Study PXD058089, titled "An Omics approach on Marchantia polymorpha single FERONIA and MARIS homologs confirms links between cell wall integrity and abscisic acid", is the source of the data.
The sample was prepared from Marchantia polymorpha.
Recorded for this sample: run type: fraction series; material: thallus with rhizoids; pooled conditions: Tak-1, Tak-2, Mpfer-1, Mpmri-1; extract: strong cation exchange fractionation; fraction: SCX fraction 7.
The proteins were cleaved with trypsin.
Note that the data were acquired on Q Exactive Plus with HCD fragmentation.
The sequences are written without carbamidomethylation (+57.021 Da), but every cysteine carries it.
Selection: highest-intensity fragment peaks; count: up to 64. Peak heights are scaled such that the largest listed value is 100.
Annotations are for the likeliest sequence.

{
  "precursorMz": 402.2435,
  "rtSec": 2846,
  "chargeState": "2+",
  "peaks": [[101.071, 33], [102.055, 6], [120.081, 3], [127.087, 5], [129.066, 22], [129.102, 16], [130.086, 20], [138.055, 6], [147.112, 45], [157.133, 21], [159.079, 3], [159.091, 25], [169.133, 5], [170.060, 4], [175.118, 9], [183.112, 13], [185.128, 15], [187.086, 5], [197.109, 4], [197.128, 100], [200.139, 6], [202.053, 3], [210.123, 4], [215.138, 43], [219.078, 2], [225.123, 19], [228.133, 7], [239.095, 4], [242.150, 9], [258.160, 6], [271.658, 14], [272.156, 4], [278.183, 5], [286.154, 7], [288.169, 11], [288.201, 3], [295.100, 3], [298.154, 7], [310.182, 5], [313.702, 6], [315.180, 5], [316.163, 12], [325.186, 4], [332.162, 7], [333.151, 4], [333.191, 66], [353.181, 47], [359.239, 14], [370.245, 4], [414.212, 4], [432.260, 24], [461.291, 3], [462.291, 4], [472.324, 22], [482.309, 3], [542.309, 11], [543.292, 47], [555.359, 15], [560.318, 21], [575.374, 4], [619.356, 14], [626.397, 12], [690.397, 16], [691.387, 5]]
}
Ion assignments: {"y1": 175.12, "y2": 288.20, "y3": 359.24, "y4": 472.32, "y5": 619.36, "y5^2": 310.18, "y6": 690.40, "b2": 185.13, "b3": 332.16, "y5-64": 555.36, "y5-64^2": 278.18, "y6-64": 626.40, "a2": 157.13, "parent-64^2": 370.25}
Candidate sequences: {"LAM[+15.9949]IAIR": "90%"}
Calculated monoisotopic mass: 802.4735 Da
Intensity explained: 18%
Bonds covered: 6 of 6
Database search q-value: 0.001
Measured neutral mass: 802.472 Da
Order taken from the database: none